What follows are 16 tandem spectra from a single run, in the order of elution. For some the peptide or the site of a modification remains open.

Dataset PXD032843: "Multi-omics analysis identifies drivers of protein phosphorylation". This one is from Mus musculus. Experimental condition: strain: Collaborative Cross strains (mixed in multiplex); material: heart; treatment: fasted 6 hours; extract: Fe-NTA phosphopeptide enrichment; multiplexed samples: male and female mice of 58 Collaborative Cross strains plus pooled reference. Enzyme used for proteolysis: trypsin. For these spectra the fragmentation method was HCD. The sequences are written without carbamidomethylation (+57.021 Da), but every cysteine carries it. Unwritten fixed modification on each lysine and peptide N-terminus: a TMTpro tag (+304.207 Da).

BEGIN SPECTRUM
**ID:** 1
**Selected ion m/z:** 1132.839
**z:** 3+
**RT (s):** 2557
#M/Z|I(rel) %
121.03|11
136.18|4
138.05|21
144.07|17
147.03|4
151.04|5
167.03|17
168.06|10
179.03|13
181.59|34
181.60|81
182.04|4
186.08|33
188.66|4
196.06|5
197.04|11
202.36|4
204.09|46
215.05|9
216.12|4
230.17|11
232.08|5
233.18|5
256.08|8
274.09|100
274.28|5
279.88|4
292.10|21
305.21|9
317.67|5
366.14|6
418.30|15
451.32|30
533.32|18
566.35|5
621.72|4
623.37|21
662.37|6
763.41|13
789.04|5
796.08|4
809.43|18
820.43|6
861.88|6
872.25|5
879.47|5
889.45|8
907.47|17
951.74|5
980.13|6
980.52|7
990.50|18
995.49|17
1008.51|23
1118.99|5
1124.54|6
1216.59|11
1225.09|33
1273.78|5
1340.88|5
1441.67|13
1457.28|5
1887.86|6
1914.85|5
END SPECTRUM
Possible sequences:
1. IDETGSTPGYEGEGEGDK with O-linked sugar of composition HexNAc1Hex1NeuAc2 (+947.323 Da); the site is not settled, 0.90
Peak annotations: y1 at 451.32; y2 at 566.35; y3 at 623.37; y5 at 809.43; y7 at 995.49; y8 at 1124.54; y11 at 1441.67; b1 at 418.30; b2 at 533.32; b3 at 662.37; b4 at 763.41; b5 at 820.43; b6 at 907.47; b7 at 1008.51; b6-H2O at 889.45; b7-H2O at 990.50; a6 at 879.47; a7 at 980.52; ox HexNAc fragment at 138.05; ox HexNAc fragment at 144.07; ox HexNAc-2H2O at 168.06; ox HexNAc-H2O at 186.08; ox HexNAc at 204.09; ox NeuAc-H2O at 274.09; ox NeuAc at 292.10; ox HexHexNAc at 366.14; Y0^2+ at 1225.09; tag ion at 305.21

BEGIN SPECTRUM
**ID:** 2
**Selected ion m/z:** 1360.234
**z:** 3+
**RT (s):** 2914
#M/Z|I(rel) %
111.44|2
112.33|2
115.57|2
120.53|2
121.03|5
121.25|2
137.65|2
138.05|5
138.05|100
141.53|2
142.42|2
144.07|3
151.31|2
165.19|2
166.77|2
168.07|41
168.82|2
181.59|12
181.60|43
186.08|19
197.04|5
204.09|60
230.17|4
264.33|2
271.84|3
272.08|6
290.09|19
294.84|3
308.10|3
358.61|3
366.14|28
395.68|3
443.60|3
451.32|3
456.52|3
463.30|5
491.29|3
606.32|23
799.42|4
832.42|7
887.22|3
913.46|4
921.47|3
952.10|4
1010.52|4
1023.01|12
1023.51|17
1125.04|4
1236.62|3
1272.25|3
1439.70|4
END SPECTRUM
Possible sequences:
1. WDPEPN[Glycan:HexNAc4Hex5NeuGc2]CTSK, 0.90
Modified residues: an N-glycan of composition HexNAc4Hex5NeuGc2 on N6
Molecular formula: C152[13C]14H262N22[15N]4O88S
Share of listed intensity explained: 71%
From protein: Complement factor H (Cfh, P06909)
Protein positions: 796-805
Peak annotations: y1 at 451.32; y4 at 799.42; y6 at 1010.52; y8 at 1236.62; b1 at 491.29; b2 at 606.32; b4 at 832.42; a1 at 463.30; ox HexNAc fragment at 138.05; ox HexNAc fragment at 144.07; ox HexNAc-2H2O at 168.07; ox HexNAc-H2O at 186.08; ox HexNAc at 204.09; ox NeuGc-H2O at 290.09; ox NeuGc at 308.10; ox HexHexNAc at 366.14; Y0^2+ at 921.47; Y1^2+ at 1023.01; Y1^2+ isotope at 1023.51

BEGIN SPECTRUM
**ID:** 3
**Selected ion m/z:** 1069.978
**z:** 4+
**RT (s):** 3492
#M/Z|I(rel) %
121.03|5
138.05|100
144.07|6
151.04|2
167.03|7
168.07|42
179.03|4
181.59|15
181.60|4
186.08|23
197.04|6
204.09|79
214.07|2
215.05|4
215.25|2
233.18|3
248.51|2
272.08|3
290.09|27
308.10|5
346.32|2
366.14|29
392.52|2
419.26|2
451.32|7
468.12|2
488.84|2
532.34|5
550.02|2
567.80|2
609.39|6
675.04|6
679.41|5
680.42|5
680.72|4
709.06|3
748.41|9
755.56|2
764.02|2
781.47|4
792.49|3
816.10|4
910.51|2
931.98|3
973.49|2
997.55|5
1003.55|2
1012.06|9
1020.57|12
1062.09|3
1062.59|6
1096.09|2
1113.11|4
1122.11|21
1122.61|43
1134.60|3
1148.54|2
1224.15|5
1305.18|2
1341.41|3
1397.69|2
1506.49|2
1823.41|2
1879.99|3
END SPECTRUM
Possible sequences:
1. NLFLN[Glycan:HexNAc4Hex5NeuGc2]HSETASAK, 0.90
Modified residues: an N-glycan of composition HexNAc4Hex5NeuGc2 on N5
Molecular formula: C162[13C]14H284N26[15N]4O90
Share of listed intensity explained: 77%
From protein: Haptoglobin (Hp, Q61646)
Protein positions: 144-156
Peak annotations: y1 at 451.32; y3 at 609.39; y4 at 680.42; y5 at 781.47; y6 at 910.51; y7 at 997.55; y8 at 1134.60; y8^2+ at 567.80; b1 at 419.26; b2 at 532.34; b3 at 679.41; b4 at 792.49; ox HexNAc fragment at 138.05; ox HexNAc fragment at 144.07; ox HexNAc-2H2O at 168.07; ox HexNAc-H2O at 186.08; ox HexNAc at 204.09; ox NeuGc-H2O at 290.09; ox NeuGc at 308.10; ox HexHexNAc at 366.14; Y0^3+ at 680.72; Y1^3+ at 748.41; Y2^3+ at 816.10; Y0^2+ at 1020.57; Y1^2+ at 1122.11; Y1^2+ isotope at 1122.61

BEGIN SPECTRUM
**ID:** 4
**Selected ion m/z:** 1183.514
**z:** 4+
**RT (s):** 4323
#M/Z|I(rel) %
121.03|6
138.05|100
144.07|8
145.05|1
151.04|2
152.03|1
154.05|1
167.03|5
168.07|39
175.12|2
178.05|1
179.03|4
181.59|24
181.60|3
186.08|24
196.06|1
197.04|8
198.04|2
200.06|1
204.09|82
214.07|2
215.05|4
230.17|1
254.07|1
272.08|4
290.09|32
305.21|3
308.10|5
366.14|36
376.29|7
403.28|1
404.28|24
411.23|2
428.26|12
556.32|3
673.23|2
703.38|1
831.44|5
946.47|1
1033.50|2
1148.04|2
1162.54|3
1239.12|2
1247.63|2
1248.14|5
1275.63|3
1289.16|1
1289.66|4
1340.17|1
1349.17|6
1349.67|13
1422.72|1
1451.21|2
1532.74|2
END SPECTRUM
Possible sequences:
1. VPSN[Glycan:HexNAc4Hex5NeuGc2]STETVIESDQFQPGVR, 0.90
Modified residues: an N-glycan of composition HexNAc4Hex5NeuGc2 on N4
Molecular formula: C185[13C]7H309N33[15N]2O101
Share of listed intensity explained: 82%
From protein: Leukemia inhibitory factor receptor (Lifr, P42703)
Protein positions: 672-691
Peak annotations: y1 at 175.12; y4 at 428.26; y5 at 556.32; y6 at 703.38; y7 at 831.44; y8 at 946.47; y9 at 1033.50; y10 at 1162.54; y11 at 1275.63; b1 at 404.28; y4-NH3 at 411.23; a1 at 376.29; ox HexNAc fragment at 138.05; ox HexNAc fragment at 144.07; ox HexNAc-2H2O at 168.07; ox HexNAc-H2O at 186.08; ox HexNAc at 204.09; ox NeuGc-H2O at 290.09; ox NeuGc at 308.10; ox HexHexNAc at 366.14; Y0^2+ at 1247.63; Y1^2+ at 1349.17; tag ion at 305.21; Y0^2+ isotope at 1248.14; Y1^2+ isotope at 1349.67

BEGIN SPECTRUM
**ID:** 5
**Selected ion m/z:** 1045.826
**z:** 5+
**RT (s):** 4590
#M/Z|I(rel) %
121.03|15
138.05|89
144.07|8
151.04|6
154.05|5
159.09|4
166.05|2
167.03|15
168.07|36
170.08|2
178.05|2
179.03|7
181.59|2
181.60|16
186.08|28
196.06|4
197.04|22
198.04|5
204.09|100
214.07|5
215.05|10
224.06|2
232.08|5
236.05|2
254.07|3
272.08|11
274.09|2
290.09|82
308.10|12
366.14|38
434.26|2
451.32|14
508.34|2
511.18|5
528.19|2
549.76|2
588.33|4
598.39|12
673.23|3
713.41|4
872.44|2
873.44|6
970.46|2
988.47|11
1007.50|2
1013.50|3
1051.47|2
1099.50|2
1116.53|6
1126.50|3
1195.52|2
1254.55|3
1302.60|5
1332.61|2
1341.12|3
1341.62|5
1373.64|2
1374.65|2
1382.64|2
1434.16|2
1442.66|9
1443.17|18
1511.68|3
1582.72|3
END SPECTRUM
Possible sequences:
1. EGN[Glycan:HexNAc4Hex5NeuGc3]CSAQSGLAWQDCDFK, 0.90
Modified residues: an N-glycan of composition HexNAc4Hex5NeuGc3 on N3
Molecular formula: C196[13C]14H328N34[15N]4O110S2
Share of listed intensity explained: 74%
From protein: Kininogen-1 (Kng1, O08677)
Protein positions: 80-97
Peak annotations: y1 at 451.32; y2 at 598.39; y3 at 713.41; y4 at 873.44; y5 at 988.47; y6 at 1116.53; y7 at 1302.60; y8 at 1373.64; b1 at 434.26; b7 at 1051.47; b9 at 1195.52; y5-H2O at 970.46; y6-NH3 at 1099.50; y6-H2O^2+ at 549.76; ox HexNAc fragment at 138.05; ox HexNAc fragment at 144.07; ox HexNAc-2H2O at 168.07; ox HexNAc-H2O at 186.08; ox HexNAc at 204.09; ox NeuGc-H2O at 290.09; ox NeuGc at 308.10; ox HexHexNAc at 366.14; ox Hex2HexNAc at 528.19; Y0^2+ at 1341.12; Y1^2+ at 1442.66; immonium W at 159.09; Y0^2+ isotope at 1341.62; y8 isotope at 1374.65; Y1^2+ isotope at 1443.17

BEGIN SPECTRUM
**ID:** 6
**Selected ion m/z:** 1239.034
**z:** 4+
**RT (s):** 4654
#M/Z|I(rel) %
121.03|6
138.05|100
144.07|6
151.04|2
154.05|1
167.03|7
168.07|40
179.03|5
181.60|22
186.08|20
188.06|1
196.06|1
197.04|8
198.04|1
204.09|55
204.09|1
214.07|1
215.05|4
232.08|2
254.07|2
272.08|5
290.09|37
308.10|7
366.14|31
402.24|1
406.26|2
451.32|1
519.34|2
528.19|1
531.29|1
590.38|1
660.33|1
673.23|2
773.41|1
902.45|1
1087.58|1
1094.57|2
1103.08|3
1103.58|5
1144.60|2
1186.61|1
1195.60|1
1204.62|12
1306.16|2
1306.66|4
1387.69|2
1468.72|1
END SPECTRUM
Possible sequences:
1. TLAGEN[Glycan:HexNAc5Hex5NeuGc3]QTALEIEELNR via the M+1 peak, 0.90
Modified residues: an N-glycan of composition HexNAc5Hex5NeuGc3 on N6
Molecular formula: C190[13C]7H324N32[15N]2O111
Share of listed intensity explained: 80%
From protein: Laminin subunit gamma-1 (Lamc1, P02468)
Protein positions: 1216-1232
Peak annotations: y3 at 402.24; y4 at 531.29; y5 at 660.33; y6 at 773.41; y7 at 902.45; b1 at 406.26; b2 at 519.34; b3 at 590.38; ox HexNAc fragment at 138.05; ox HexNAc fragment at 144.07; ox HexNAc-2H2O at 168.07; ox HexNAc-H2O at 186.08; ox HexNAc at 204.09; ox NeuGc-H2O at 290.09; ox NeuGc at 308.10; ox HexHexNAc at 366.14; ox Hex2HexNAc at 528.19; Y0^2+ at 1103.08; Y1^2+ at 1204.62; Y2^2+ at 1306.16; Y0^2+ isotope at 1103.58; Y2^2+ isotope at 1306.66

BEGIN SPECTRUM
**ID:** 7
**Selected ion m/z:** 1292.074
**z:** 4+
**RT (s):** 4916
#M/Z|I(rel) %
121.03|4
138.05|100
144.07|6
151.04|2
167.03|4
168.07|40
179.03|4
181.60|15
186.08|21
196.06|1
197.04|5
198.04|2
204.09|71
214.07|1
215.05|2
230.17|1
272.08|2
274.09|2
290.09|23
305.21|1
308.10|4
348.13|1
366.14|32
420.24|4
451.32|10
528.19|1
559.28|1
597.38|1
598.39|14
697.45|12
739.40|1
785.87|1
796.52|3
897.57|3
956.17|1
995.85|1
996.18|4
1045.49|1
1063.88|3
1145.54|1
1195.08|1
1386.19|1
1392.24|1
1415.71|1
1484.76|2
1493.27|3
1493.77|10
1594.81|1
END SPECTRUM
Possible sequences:
1. DYRPSAGNNSLYQDTVVFK plus an N-glycan near 2383 Da; its composition is open, 0.90
Peak annotations: y1 at 451.32; y2 at 598.39; y3 at 697.45; y4 at 796.52; y5 at 897.57; b1 at 420.24; b3 at 739.40; ox HexNAc fragment at 138.05; ox HexNAc fragment at 144.07; ox HexNAc-2H2O at 168.07; ox HexNAc-H2O at 186.08; ox HexNAc at 204.09; ox NeuGc-H2O at 290.09; ox NeuGc at 308.10; ox HexHexNAc at 366.14; ox Hex2HexNAc at 528.19; Y1^3+ at 995.85; Y1^2+ at 1493.27; Y2^2+ at 1594.81; tag ion at 305.21; Y1^3+ isotope at 996.18; Y1^2+ isotope at 1493.77

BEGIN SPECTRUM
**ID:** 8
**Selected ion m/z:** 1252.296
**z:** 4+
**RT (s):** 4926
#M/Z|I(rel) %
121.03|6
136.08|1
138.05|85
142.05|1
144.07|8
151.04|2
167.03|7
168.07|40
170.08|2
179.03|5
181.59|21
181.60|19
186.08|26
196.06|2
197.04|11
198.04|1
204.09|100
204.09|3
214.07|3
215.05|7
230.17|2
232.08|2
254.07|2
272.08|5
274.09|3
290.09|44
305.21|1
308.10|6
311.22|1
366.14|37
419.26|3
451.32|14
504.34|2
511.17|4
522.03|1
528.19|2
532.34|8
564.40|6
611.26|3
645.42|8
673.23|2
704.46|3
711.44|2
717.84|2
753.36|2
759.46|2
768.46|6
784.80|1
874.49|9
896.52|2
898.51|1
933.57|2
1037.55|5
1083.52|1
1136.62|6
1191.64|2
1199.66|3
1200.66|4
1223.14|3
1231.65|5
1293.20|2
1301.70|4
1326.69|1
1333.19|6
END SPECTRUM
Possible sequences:
1. NLINDYVSN[Glycan:HexNAc4Hex5NeuGc3]QTQGM[Oxidation]IK, 0.90
Modified residues: an N-glycan of composition HexNAc4Hex5NeuGc3 on N9 and oxidation on M14
Molecular formula: C189[13C]14H331N31[15N]4O106S
Share of listed intensity explained: 76%
From protein: Serine protease inhibitor A3K (Serpina3k, P07759)
Protein positions: 177-192
Peak annotations: y1 at 451.32; y2 at 564.40; y3 at 711.44; y4 at 768.46; y5 at 896.52; y9 at 1326.69; b1 at 419.26; b2 at 532.34; b3 at 645.42; b4 at 759.46; b5 at 874.49; b6 at 1037.55; b7 at 1136.62; y4-CH4SO at 704.46; y6-CH4SO at 933.57; a2 at 504.34; ox HexNAc fragment at 138.05; ox HexNAc fragment at 144.07; ox HexNAc-2H2O at 168.07; ox HexNAc-H2O at 186.08; ox HexNAc at 204.09; ox NeuGc-H2O at 290.09; ox NeuGc at 308.10; ox HexHexNAc at 366.14; ox Hex2HexNAc at 528.19; Y0^2+ at 1231.65; Y1^2+ at 1333.19; immonium Y at 136.08; tag ion at 305.21

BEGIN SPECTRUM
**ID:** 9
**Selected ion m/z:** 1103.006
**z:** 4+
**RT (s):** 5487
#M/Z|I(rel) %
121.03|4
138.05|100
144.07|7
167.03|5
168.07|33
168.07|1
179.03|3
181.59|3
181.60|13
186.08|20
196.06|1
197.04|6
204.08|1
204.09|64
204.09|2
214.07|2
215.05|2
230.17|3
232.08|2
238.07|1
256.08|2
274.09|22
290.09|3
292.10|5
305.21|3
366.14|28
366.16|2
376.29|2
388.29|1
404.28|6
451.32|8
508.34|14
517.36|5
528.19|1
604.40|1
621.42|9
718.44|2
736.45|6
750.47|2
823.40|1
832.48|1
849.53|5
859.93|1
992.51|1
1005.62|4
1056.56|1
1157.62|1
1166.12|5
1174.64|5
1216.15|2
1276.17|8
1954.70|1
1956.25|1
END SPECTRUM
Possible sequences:
1. VISNNCTSYGVLDIGK plus an N-glycan near 2061 Da; its composition is open, 0.90
Peak annotations: y1 at 451.32; y2 at 508.34; y3 at 621.42; y4 at 736.45; y5 at 849.53; y7 at 1005.62; b1 at 404.28; b2 at 517.36; b3 at 604.40; b4 at 718.44; b5 at 832.48; b6 at 992.51; a1 at 376.29; ox HexNAc fragment at 138.05; ox HexNAc fragment at 144.07; ox HexNAc-2H2O at 168.07; ox HexNAc-H2O at 186.08; ox HexNAc at 204.09; ox HexHexNAc at 366.14; ox Hex2HexNAc at 528.19; Y0^2+ at 1174.64; Y1^2+ at 1276.17; tag ion at 305.21

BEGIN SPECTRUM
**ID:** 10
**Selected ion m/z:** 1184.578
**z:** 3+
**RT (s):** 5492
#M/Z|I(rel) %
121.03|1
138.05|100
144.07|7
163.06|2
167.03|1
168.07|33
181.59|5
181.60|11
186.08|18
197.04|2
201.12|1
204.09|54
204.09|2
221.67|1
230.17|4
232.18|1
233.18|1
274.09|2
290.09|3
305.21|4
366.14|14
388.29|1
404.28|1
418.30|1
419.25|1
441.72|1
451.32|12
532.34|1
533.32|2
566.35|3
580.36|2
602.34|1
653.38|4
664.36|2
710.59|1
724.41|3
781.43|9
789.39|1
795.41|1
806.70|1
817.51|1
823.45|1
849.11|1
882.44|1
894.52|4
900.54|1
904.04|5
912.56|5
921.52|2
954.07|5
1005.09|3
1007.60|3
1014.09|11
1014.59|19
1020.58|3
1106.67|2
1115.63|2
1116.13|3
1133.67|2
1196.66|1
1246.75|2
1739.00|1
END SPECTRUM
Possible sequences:
1. NLSVVILGASDK, glycosylated (about 1728 Da of glycan, composition uncertain), 0.90
Peak annotations: y1 at 451.32; y2 at 566.35; y3 at 653.38; y4 at 724.41; y5 at 781.43; y6 at 894.52; y7 at 1007.60; y8 at 1106.67; b1 at 419.25; b2 at 532.34; b5 at 817.51; ox HexNAc fragment at 138.05; ox HexNAc fragment at 144.07; ox HexNAc-2H2O at 168.07; ox HexNAc-H2O at 186.08; ox HexNAc at 204.09; ox HexHexNAc at 366.14; Y0^2+ at 912.56; Y1^2+ at 1014.09; Y2^2+ at 1115.63; Y3^2+ at 1196.66; internal LS at 201.12; tag ion at 305.21; Y1^2+ isotope at 1014.59; Y2^2+ isotope at 1116.13

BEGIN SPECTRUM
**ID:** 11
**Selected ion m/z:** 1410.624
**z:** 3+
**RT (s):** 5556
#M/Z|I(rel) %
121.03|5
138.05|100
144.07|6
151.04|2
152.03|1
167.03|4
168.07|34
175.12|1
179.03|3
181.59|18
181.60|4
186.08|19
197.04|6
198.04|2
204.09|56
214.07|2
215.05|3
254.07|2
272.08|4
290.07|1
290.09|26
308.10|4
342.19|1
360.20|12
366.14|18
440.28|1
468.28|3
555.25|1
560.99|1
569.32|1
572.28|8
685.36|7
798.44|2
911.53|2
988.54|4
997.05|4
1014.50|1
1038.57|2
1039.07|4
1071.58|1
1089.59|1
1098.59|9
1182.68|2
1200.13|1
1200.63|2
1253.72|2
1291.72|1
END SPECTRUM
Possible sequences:
1. YTGN[Glycan:HexNAc4Hex5NeuGc2]ASALLILPDQGR, 0.90
Modified residues: an N-glycan of composition HexNAc4Hex5NeuGc2 on N4
Molecular formula: C166[13C]7H282N28[15N]2O90
Share of listed intensity explained: 82%
From protein: Serine protease inhibitor A3K (Serpina3k, P07759)
Protein positions: 267-282
Peak annotations: y1 at 175.12; y3 at 360.20; y5 at 572.28; y6 at 685.36; y7 at 798.44; y8 at 911.53; y11 at 1182.68; y12 at 1253.72; b1 at 468.28; b2 at 569.32; y3-H2O at 342.19; y5-NH3 at 555.25; b10-NH3 at 1291.72; a1 at 440.28; ox HexNAc fragment at 138.05; ox HexNAc fragment at 144.07; ox HexNAc-2H2O at 168.07; ox HexNAc-H2O at 186.08; ox HexNAc at 204.09; ox NeuGc-H2O at 290.09; ox NeuGc at 308.10; ox HexHexNAc at 366.14; Y0^2+ at 997.05; Y1^2+ at 1098.59; Y2^2+ at 1200.13; Y2^2+ isotope at 1200.63

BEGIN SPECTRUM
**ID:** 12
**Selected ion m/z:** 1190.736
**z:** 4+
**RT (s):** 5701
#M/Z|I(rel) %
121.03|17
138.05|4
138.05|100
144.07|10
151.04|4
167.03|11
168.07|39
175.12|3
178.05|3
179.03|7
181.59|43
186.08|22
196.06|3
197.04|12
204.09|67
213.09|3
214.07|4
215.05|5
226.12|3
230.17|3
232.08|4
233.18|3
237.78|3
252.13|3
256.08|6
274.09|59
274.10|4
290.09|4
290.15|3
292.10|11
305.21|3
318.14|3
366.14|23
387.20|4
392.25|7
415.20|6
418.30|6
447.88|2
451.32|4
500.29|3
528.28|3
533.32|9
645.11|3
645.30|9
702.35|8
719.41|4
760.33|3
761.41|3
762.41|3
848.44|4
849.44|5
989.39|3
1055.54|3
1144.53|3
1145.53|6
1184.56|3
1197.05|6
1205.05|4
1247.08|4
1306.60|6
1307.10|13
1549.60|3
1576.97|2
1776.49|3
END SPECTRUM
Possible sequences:
1. LDWLGNCSGLNDDSYGYR carrying about 2351 Da of N-glycan of unsettled composition, 0.90
Peak annotations: y1 at 175.12; y5 at 645.30; y6 at 760.33; y8 at 989.39; b1 at 418.30; b2 at 533.32; b3 at 719.41; ox HexNAc fragment at 138.05; ox HexNAc fragment at 144.07; ox HexNAc-2H2O at 168.07; ox HexNAc-H2O at 186.08; ox HexNAc at 204.09; ox HexHexNAc at 366.14; Y0^2+ at 1205.05; Y1^2+ at 1306.60; internal DWL at 415.20; tag ion at 305.21; Y1^2+ isotope at 1307.10

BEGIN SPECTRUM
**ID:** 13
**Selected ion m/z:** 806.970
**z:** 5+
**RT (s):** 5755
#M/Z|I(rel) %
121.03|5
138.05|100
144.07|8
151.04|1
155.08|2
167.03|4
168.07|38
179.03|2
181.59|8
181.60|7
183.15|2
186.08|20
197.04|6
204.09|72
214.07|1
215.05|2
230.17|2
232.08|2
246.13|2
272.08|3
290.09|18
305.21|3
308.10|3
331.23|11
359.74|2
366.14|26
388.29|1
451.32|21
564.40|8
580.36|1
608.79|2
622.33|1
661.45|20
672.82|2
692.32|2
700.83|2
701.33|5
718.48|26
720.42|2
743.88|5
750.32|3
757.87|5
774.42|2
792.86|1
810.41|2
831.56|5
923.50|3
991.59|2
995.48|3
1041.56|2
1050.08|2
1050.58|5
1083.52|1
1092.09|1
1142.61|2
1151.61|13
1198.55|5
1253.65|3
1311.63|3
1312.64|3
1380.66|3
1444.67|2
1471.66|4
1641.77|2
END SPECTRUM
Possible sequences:
1. N[Glycan:HexNAc4Hex5NeuGc1]STLCDLCIGPLK via the M+2 peak, 0.90
Modified residues: an N-glycan of composition HexNAc4Hex5NeuGc1 on N1
Molecular formula: C151[13C]14H276N24[15N]4O81S2
Share of listed intensity explained: 78%
Peak annotations: y1 at 451.32; y2 at 564.40; y3 at 661.45; y3^2+ at 331.23; y4 at 718.48; y4^2+ at 359.74; y5 at 831.56; y6 at 991.59; b4 at 720.42; b6 at 995.48; ox HexNAc fragment at 138.05; ox HexNAc fragment at 144.07; ox HexNAc-2H2O at 168.07; ox HexNAc-H2O at 186.08; ox HexNAc at 204.09; ox NeuGc-H2O at 290.09; ox NeuGc at 308.10; ox HexHexNAc at 366.14; Y0^2+ at 1050.08; Y1^2+ at 1151.61; internal GP at 155.08; tag ion at 305.21; Y0^2+ isotope at 1050.58

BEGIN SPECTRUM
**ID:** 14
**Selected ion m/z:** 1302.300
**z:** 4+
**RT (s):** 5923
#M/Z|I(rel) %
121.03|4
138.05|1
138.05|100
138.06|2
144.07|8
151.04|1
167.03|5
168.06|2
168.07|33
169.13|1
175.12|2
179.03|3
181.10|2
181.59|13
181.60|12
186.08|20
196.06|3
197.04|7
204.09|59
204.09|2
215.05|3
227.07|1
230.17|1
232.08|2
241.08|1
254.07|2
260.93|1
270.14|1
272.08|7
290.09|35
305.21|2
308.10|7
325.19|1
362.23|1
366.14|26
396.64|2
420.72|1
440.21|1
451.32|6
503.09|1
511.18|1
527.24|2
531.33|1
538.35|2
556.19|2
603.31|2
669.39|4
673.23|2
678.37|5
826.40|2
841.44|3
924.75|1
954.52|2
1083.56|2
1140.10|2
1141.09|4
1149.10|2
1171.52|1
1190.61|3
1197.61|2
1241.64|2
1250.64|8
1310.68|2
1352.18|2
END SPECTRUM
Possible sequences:
1. GSTQYLENLGFN[Glycan:HexNAc5Hex6NeuGc3]MSK, 0.90
Modified residues: an N-glycan of composition HexNAc5Hex6NeuGc3 on N12
Molecular formula: C198[13C]14H339N29[15N]4O113S
Share of listed intensity explained: 75%
From protein: Corticosteroid-binding globulin (Serpina6, Q06770)
Protein positions: 78-92
Peak annotations: y1 at 451.32; y2 at 538.35; y3 at 669.39; b1 at 362.23; b4 at 678.37; b5 at 841.44; b6 at 954.52; b7 at 1083.56; b8 at 1197.61; b9 at 1310.68; ox HexNAc fragment at 138.05; ox HexNAc fragment at 144.07; ox HexNAc-2H2O at 168.07; ox HexNAc-H2O at 186.08; ox HexNAc at 204.09; ox NeuGc-H2O at 290.09; ox NeuGc at 308.10; ox HexHexNAc at 366.14; Y0^2+ at 1149.10; Y1^2+ at 1250.64; Y2^2+ at 1352.18; tag ion at 305.21

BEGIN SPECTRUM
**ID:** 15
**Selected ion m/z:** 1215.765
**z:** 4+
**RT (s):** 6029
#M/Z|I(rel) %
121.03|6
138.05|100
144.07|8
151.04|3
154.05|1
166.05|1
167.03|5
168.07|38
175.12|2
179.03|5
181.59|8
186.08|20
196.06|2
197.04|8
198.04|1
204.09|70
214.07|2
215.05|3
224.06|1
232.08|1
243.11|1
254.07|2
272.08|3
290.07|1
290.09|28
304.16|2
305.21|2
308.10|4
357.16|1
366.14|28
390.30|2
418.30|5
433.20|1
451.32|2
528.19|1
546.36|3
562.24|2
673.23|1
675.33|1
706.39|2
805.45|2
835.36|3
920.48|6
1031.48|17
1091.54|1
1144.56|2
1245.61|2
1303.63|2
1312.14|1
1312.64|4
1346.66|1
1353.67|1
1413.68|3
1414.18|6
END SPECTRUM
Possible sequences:
1. IQCVDGN[Glycan:HexNAc4Hex5NeuGc2]WTTLPVCIEEER, 0.90
Modified residues: an N-glycan of composition HexNAc4Hex5NeuGc2 on N7
Molecular formula: C190[13C]7H316N34[15N]2O100S2
Share of listed intensity explained: 85%
From protein: Complement factor H (Cfh, P06909)
Protein positions: 670-688
Peak annotations: y1 at 175.12; y2 at 304.16; y3 at 433.20; y4 at 562.24; y5 at 675.33; y6 at 835.36; y8 at 1031.48; y9 at 1144.56; y10 at 1245.61; y11 at 1346.66; b1 at 418.30; b2 at 546.36; b3 at 706.39; b4 at 805.45; b5 at 920.48; b7 at 1091.54; a1 at 390.30; ox HexNAc fragment at 138.05; ox HexNAc fragment at 144.07; ox HexNAc-2H2O at 168.07; ox HexNAc-H2O at 186.08; ox HexNAc at 204.09; ox NeuGc-H2O at 290.09; ox NeuGc at 308.10; ox HexHexNAc at 366.14; ox Hex2HexNAc at 528.19; Y0^2+ at 1312.14; Y1^2+ at 1413.68; internal PVC at 357.16; tag ion at 305.21; Y1^2+ isotope at 1414.18

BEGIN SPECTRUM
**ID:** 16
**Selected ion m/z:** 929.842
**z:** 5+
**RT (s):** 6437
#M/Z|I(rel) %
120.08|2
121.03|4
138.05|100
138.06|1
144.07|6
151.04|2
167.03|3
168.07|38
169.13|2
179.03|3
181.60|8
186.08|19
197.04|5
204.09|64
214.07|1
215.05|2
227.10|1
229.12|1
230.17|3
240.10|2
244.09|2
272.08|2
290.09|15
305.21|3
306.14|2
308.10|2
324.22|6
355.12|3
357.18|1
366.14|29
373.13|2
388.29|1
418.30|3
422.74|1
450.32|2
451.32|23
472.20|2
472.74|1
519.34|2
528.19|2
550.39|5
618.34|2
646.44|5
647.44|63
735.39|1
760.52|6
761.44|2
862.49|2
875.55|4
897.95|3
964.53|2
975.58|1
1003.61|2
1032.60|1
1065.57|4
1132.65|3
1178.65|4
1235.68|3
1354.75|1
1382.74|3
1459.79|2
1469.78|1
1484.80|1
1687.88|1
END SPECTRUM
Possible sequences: not identified